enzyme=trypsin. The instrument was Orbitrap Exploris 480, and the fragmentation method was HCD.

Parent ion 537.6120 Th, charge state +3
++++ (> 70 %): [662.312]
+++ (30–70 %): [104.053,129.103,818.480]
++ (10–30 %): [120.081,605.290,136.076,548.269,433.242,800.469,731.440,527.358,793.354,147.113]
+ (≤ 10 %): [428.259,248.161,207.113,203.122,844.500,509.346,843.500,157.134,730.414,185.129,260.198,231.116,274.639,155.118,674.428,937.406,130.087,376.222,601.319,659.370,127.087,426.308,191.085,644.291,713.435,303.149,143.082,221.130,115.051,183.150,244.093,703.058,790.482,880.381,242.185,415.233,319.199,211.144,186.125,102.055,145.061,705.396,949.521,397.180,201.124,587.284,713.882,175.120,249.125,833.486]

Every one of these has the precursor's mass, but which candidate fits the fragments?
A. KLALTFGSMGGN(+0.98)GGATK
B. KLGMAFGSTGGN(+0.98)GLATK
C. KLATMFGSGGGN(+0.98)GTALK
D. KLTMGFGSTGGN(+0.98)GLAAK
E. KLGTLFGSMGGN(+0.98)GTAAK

Select A (KLALTFGSMGGN(+0.98)GGATK). For the b and y ions, the match counts are 21 for A, 4 for B, 3 for C, 3 for D and 2 for E.

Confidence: high, 99%
Peak identities: {"147.113": "y1", "248.161": "y2", "319.199": "y3", "376.222": "y4", "433.242": "y5", "548.269": "y6", "274.639": "y6++", "605.290": "y7", "303.149": "y7++", "662.312": "y8", "793.354": "y9", "397.180": "y9++", "880.381": "y10", "937.406": "y11", "242.185": "b2", "426.308": "b4", "527.358": "b5", "674.428": "b6", "731.440": "b7", "818.480": "b8", "949.521": "b9", "129.103": "y1-H2O", "130.087": "y1-NH3", "415.233": "y5-H2O", "587.284": "y7-H2O", "509.346": "b5-H2O", "713.435": "b7-H2O", "800.469": "b8-H2O", "790.482": "a8", "115.051": "int. GG", "145.061": "int. GS", "157.134": "int. LA-CO", "185.129": "int. LA", "221.130": "int. TF-CO", "249.125": "int. TF", "104.053": "Imm-M", "120.081": "Imm-F"}